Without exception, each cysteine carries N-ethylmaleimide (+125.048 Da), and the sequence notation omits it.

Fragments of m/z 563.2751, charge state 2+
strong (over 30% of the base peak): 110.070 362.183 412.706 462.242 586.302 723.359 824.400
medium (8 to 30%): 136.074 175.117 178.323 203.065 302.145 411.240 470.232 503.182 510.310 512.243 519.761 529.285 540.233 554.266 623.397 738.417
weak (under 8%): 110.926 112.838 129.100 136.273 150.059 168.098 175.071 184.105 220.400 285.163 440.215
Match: SDVTHGARPW - 99%
PTMs: none
Chemical formula: C49H72N16O15
Precursor mass error: -0.6 ppm
Intensity explained: 75%
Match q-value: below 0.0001
Residues the ladder does not order: V3-T4, A7-R8, P9-W10
Fragment assignments: Imm-H = 110.070 | a2 = 175.071 | b2 = 203.065 | int(GAR) = 285.163 | y2 = 302.145 | y6^2 = 362.183 | b8^2 = 412.706 | y8^2 = 462.242 | a5 = 512.243 | y9^2 = 519.761 | y4 = 529.285 | b5 = 540.233 | parent-18^2 = 554.266 | y5 = 586.302 | y6 = 723.359 | b8 = 824.400

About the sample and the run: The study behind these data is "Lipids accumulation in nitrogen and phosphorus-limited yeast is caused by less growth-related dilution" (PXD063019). Species listed for the study: Yarrowia lipolytica and Rhodotorula toruloides. Conditions of this sample: strain: IFO0880; material: cells; method: label-free data-dependent acquisition, Orbitrap Fusion Lumos. Proteolytic enzyme: trypsin. Precursors were fragmented using HCD.